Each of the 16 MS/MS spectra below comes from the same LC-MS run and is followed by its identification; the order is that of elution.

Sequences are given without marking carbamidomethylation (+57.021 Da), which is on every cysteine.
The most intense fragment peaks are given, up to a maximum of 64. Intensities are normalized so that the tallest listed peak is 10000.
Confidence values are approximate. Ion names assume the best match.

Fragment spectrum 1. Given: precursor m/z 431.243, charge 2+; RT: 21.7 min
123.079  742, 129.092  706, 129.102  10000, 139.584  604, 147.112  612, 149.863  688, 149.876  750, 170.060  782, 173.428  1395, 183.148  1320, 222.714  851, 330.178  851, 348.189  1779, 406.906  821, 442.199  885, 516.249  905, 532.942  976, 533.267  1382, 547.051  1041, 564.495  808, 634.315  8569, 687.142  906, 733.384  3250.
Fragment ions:
147.112,y1
348.189,y3
533.267,y5
634.315,y6
733.384,y7
129.102,y1-H2O
330.178,y3-H2O
First choice: KVTGQNSK, probability 0.99
Theoretical neutral mass: 860.4716 Da | Observed mass: 860.471 Da

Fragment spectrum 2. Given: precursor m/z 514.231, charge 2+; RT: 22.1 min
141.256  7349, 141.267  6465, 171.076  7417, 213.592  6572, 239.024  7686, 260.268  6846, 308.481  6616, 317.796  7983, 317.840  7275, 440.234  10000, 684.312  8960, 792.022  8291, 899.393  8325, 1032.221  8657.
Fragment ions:
440.234,y3
684.312,y5
899.393,y7
First choice: QSQEDQHR, probability 0.90
Theoretical neutral mass: 1026.4479 Da | Observed mass: 1026.447 Da

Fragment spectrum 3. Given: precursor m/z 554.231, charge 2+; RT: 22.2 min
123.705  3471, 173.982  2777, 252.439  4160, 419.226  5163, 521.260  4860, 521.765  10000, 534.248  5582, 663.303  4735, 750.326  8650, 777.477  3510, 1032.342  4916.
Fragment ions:
419.226,y4
534.248,y5
663.303,y6
750.326,y7
First choice: ENNSEDQGSK, probability 0.90
Theoretical neutral mass: 1106.4476 Da | Observed mass: 1106.447 Da

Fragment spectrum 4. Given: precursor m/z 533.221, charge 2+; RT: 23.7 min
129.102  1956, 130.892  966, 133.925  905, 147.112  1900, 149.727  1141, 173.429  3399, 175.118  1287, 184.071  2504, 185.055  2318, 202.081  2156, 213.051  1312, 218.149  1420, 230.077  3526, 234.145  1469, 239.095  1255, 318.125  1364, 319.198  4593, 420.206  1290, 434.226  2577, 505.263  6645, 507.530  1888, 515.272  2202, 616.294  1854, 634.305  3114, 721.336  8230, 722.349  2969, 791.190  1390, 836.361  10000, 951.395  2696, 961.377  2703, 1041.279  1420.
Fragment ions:
147.112,y1
218.149,y2
319.198,y3
434.226,y4
505.263,y5
634.305,y6
721.336,y7
836.361,y8
951.395,y9
230.077,b2
129.102,y1-H2O
616.294,y6-H2O
213.051,b2-NH3
202.081,a2
First choice: NDDSEADTAK, probability 0.99
Theoretical neutral mass: 1064.4258 Da | Observed mass: 1064.427 Da

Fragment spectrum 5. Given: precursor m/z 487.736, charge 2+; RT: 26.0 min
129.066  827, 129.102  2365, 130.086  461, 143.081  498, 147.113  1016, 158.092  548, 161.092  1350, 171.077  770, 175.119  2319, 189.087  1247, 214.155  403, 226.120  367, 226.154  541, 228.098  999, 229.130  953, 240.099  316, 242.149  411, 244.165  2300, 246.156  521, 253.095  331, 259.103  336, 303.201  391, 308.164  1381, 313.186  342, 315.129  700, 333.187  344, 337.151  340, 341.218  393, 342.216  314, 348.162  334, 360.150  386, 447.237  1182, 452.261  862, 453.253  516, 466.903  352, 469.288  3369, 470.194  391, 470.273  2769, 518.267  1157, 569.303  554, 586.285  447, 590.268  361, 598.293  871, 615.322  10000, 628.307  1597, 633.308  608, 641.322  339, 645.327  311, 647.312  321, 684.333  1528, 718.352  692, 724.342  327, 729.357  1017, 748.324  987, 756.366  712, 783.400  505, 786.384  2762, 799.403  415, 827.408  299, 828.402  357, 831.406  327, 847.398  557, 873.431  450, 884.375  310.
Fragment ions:
175.119,y1
246.156,y2
333.187,y3
518.267,y5
615.322,y6
308.164,y6²⁺
729.357,y7
786.384,y8
189.087,b2
360.150,b4
158.092,y1-NH3
229.130,y2-NH3
598.293,y6-NH3
171.077,b2-H2O
228.098,b3-H2O
161.092,a2
259.103,int(SGN)
First choice: TSGNPANSAR, probability 0.99
Theoretical neutral mass: 973.4577 Da | Observed mass: 973.457 Da

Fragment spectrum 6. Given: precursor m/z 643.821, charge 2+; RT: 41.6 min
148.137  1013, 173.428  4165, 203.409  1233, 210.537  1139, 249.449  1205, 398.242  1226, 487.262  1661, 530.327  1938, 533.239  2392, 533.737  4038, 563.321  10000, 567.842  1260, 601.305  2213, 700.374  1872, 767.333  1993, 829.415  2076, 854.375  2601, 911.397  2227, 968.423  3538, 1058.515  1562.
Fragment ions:
487.262,y5
601.305,y6
700.374,y7
829.415,y8
1058.515,y10
First choice: VETQEVNPGASR, probability 0.90
Theoretical neutral mass: 1285.6262 Da | Observed mass: 1285.627 Da

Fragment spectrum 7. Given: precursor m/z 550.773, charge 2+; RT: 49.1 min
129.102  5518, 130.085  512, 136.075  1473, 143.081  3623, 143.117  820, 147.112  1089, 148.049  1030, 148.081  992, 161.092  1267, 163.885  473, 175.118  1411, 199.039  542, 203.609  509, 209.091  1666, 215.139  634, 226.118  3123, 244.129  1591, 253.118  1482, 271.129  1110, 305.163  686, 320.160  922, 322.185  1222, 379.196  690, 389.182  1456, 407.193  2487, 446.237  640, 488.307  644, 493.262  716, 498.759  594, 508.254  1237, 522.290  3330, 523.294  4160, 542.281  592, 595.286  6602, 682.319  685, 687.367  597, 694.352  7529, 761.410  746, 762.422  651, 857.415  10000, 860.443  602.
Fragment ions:
175.118,y1
322.185,y2
508.254,y4
595.286,y5
694.352,y6
857.415,y7
493.262,y8²⁺
244.129,b2
407.193,b3
305.163,y2-NH3
226.118,b2-H2O
389.182,b3-H2O
379.196,a3
136.075,imm. Y
First choice: DKYVSGEFR, probability 0.99
Theoretical neutral mass: 1099.5298 Da | Observed mass: 1099.531 Da

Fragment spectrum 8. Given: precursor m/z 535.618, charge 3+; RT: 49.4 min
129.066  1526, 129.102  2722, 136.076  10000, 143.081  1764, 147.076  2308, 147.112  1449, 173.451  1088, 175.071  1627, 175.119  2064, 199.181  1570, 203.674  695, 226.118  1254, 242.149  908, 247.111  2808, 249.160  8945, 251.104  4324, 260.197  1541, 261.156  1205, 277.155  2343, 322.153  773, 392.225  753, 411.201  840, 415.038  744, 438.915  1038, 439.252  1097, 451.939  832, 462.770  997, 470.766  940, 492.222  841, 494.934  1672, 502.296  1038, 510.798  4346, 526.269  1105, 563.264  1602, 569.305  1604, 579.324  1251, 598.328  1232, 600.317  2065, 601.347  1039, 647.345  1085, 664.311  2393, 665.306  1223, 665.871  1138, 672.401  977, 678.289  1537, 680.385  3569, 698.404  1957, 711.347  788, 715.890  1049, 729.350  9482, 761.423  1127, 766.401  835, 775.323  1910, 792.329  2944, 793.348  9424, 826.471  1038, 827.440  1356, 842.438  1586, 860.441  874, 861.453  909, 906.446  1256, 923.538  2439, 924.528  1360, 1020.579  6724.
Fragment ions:
147.112,y1
261.156,y2
502.296,y4
672.401,y6
826.471,y8
923.538,y9
1020.579,y10
510.798,y10²⁺
579.324,y11²⁺
715.890,y14²⁺
175.071,b2
129.102,y1-H2O
664.311,b7-H2O
147.076,a2
226.118,int(GPA)
First choice: SSTATHPPGPAVQLNK, probability 0.99
Theoretical neutral mass: 1603.8318 Da | Observed mass: 1603.832 Da

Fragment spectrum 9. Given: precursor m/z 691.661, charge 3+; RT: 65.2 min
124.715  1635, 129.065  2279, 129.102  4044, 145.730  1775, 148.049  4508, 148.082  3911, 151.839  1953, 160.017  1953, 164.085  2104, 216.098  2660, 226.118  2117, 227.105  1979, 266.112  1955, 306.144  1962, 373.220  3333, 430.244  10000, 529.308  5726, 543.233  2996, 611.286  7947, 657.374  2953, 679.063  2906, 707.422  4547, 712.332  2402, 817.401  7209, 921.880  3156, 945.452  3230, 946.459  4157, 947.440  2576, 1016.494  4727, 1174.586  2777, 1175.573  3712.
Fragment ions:
373.220,y3
430.244,y4
529.308,y5
657.374,y6
817.401,y7
945.452,y8
1016.494,y9
1174.586,y11
129.065,b2
216.098,int(GSA)
First choice: GAEPETGSAVSAAQCQVGPTR, probability 0.90
Theoretical neutral mass: 2071.9593 Da | Observed mass: 2071.961 Da

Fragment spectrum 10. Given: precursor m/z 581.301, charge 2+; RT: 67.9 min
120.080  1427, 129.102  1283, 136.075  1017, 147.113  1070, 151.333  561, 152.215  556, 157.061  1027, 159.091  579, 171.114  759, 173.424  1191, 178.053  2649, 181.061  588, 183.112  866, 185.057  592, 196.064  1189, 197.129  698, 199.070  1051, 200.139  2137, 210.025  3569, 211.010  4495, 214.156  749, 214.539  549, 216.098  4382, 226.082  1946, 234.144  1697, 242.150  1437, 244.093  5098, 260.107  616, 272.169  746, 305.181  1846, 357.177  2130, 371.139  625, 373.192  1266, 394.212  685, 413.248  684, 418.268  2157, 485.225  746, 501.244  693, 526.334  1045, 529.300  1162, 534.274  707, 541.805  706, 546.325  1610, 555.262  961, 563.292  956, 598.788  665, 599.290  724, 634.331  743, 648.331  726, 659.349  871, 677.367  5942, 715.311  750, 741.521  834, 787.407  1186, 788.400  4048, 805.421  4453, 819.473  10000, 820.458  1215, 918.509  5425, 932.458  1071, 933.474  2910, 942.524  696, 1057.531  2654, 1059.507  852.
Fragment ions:
147.113,y1
234.144,y2
305.181,y3
418.268,y4
546.325,y5
677.367,y6
805.421,y7
918.509,y8
244.093,b2
357.177,b3
129.102,y1-H2O
529.300,y5-NH3
659.349,y6-H2O
787.407,y7-H2O
788.400,y7-NH3
394.212,y7-H2O²⁺
226.082,b2-H2O
216.098,a2
214.156,int(LQ-CO)
242.150,int(LQ)
260.107,int(QM)
373.192,int(LQM)
First choice: NELQMQLASK, probability 0.99
Theoretical neutral mass: 1160.5860 Da | Observed mass: 1160.587 Da

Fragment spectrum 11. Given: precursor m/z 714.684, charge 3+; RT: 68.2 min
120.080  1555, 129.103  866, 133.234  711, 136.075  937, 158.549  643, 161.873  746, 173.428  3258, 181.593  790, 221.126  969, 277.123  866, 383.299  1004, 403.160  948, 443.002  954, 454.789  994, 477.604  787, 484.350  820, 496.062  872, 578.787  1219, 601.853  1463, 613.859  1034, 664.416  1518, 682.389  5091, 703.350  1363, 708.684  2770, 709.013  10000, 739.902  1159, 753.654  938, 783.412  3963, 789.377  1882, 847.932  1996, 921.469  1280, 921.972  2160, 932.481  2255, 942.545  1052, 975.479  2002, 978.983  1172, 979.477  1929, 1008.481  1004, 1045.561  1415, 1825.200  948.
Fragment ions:
664.416,y6
613.859,y11²⁺
682.389,y12²⁺
739.902,y13²⁺
783.412,y14²⁺
847.932,y15²⁺
921.469,y16²⁺
978.983,y17²⁺
975.479,b18-H2O²⁺
708.684,prec-H2O³⁺
709.013,prec-NH3³⁺
120.080,imm. F
136.075,imm. Y
921.972,y16²⁺+i
979.477,y17²⁺+i
First choice: QGDFESDHSGYVRPVPVPR, probability 0.90
Theoretical neutral mass: 2141.0290 Da | Observed mass: 2141.030 Da

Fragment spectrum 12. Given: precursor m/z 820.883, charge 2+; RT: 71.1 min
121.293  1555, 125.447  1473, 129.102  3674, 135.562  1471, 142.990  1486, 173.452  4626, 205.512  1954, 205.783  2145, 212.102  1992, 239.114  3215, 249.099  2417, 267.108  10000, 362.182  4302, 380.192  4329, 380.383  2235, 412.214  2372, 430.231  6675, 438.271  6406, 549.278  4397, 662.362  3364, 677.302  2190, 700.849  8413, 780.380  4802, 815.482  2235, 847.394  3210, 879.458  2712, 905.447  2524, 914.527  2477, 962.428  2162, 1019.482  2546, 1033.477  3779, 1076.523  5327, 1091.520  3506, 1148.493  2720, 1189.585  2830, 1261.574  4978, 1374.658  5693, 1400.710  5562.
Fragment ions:
430.231,y4
677.302,y6
847.394,y8
962.428,y9
1033.477,y10
1148.493,y11
1261.574,y12
1374.658,y13
267.108,b2
380.192,b3
129.102,y1-H2O
412.214,y4-H2O
249.099,b2-H2O
362.182,b3-H2O
239.114,a2
First choice: HEILDADGICSPGEK, probability 0.99
Theoretical neutral mass: 1639.7512 Da | Observed mass: 1639.751 Da

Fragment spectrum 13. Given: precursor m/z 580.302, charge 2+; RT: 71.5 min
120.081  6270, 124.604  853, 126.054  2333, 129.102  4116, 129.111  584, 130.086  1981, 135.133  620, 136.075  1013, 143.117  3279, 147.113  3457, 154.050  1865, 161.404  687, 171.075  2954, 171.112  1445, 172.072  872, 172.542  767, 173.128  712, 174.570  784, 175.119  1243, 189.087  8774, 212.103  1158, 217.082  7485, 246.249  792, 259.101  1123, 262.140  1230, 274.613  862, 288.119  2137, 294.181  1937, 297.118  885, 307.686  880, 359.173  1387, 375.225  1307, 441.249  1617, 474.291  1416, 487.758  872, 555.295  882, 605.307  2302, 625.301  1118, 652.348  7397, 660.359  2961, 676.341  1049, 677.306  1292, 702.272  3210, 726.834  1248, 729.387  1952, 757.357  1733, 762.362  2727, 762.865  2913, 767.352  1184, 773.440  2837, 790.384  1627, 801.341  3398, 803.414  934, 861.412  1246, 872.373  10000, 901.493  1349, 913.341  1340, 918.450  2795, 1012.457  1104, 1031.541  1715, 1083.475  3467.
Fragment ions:
147.113,y1
262.140,y2
375.225,y3
474.291,y4
660.359,y6
773.440,y7
901.493,y8
172.072,b2
259.101,b3
129.102,y1-H2O
130.086,y1-NH3
First choice: NGSQIDAVLDK, probability 0.90
Theoretical neutral mass: 1158.5881 Da | Observed mass: 1158.589 Da

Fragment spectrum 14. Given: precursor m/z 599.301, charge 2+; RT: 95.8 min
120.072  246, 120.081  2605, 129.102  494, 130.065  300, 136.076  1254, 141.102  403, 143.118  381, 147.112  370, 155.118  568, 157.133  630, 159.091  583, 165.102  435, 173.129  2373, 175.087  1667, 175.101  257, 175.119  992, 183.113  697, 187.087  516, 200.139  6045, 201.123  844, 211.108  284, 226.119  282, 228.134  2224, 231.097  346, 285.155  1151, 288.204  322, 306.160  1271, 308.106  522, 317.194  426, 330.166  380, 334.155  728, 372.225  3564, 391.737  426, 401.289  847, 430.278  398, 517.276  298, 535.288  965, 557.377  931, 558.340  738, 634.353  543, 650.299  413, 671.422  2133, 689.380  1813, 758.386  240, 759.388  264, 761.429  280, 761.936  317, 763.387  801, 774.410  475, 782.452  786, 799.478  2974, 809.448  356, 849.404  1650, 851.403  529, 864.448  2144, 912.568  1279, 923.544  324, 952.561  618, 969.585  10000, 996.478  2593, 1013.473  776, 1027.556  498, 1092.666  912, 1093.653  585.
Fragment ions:
147.112,y1
372.225,y4
535.288,y5
634.353,y6
763.387,y7
864.448,y8
334.155,b2
129.102,y1-H2O
200.139,y2-H2O
201.123,y2-NH3
306.160,a2
226.119,int(PGA)
330.166,int(TEV)
120.081,imm. F
136.076,imm. Y
159.091,imm. W
First choice: FWTEVYPGAK, probability 0.99
Theoretical neutral mass: 1196.5866 Da | Observed mass: 1196.587 Da
Probably mixed in: TVFCMQLAAR (2+, m/z 598.80): y1 175.119, y3 317.194, y4 430.278, y6 689.380, y7 849.404, y8 996.478

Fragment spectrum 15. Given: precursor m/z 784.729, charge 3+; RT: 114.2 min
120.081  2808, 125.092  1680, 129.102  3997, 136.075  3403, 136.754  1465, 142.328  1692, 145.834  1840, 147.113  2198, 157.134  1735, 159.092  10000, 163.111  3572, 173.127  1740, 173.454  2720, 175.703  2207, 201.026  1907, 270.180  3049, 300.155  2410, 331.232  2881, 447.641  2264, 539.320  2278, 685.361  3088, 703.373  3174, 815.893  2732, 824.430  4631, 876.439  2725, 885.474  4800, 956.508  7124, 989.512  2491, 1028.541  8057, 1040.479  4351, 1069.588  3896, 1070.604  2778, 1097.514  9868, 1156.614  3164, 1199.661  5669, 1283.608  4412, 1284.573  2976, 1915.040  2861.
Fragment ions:
147.113,y1
331.232,y3
824.430,y7
1040.479,y9
1097.514,y10
1283.608,y11
885.474,b8
956.508,b9
1069.588,b10
129.102,y1-H2O
157.134,a2
300.155,int(DAI)
136.075,imm. Y
159.092,imm. W
First choice: ALKENITDAIWGSESNYEAIK, probability 0.90
Theoretical neutral mass: 2351.1645 Da | Observed mass: 2351.165 Da

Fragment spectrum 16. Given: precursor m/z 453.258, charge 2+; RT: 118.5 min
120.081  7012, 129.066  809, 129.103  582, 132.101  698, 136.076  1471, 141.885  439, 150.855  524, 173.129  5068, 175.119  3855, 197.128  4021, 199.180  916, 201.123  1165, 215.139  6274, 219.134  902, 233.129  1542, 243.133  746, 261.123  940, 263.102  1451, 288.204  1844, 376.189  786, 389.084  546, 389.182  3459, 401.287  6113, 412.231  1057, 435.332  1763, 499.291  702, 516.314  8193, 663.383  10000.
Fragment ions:
175.119,y1
288.204,y2
401.287,y3
516.314,y4
663.383,y5
243.133,b2
499.291,y4-NH3
215.139,a2
263.102,int(FD)
376.189,int(IFD)
120.081,imm. F
First choice: EIFDLIR, probability 0.99
Theoretical neutral mass: 904.5018 Da | Observed mass: 904.501 Da

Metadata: Derived from Homo sapiens. Sample conditions: strain: HEK293T; material: cells; genotype: 3x-FLAG empty vector; treatment: anti-FLAG pull-down; extract: anti-FLAG immunoprecipitation. The sample was digested using trypsin. Instrument = Orbitrap Fusion; fragmentation = HCD.